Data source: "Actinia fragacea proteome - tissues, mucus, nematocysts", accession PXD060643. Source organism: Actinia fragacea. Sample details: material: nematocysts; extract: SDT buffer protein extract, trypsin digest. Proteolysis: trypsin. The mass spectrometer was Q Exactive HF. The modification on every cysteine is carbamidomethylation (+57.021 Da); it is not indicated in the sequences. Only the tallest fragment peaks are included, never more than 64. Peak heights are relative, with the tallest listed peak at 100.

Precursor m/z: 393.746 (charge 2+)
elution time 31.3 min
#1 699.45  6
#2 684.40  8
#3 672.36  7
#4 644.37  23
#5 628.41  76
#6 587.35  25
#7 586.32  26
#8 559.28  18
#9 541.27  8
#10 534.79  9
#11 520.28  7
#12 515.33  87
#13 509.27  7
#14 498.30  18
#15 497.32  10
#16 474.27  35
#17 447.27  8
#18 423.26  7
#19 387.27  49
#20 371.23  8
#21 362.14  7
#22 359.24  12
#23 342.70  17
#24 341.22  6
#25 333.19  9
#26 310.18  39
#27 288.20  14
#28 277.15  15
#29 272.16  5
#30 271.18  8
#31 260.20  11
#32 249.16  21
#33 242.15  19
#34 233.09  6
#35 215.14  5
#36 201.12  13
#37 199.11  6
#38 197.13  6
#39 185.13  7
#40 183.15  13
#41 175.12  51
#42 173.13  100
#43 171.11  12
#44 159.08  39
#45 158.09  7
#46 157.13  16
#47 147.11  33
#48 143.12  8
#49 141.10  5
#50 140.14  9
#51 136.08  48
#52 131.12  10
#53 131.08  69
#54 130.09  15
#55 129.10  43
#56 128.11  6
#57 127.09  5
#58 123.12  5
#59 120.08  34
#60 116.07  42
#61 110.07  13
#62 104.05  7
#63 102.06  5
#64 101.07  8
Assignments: 515.33 -> y4+, 628.41 -> y5+, 131.08 -> a2+, 175.12 -> y1+, 387.27 -> y3+, 159.08 -> b2+, 498.30 -> y4-NH3+, 288.20 -> y2+, 497.32 -> y4-H2O+, 101.07 -> imm(Q), 271.18 -> y2-NH3+, 158.09 -> y1-NH3+, 341.22 -> internal LQV, 699.45 -> y6+, 272.16 -> b3+
Top candidate: SALQVLR
Estimated confidence: confident
PTMs: none | Formula: C34H63N11O10 | Calculated mass: 785.4759 Da | Source protein: UDP-glucose:glycoprotein glucosyltransferase 1-like (LOC116286819, A0A6P8H9U8) | Neutral mass: 785.477 Da | Residues whose order the peaks leave open: none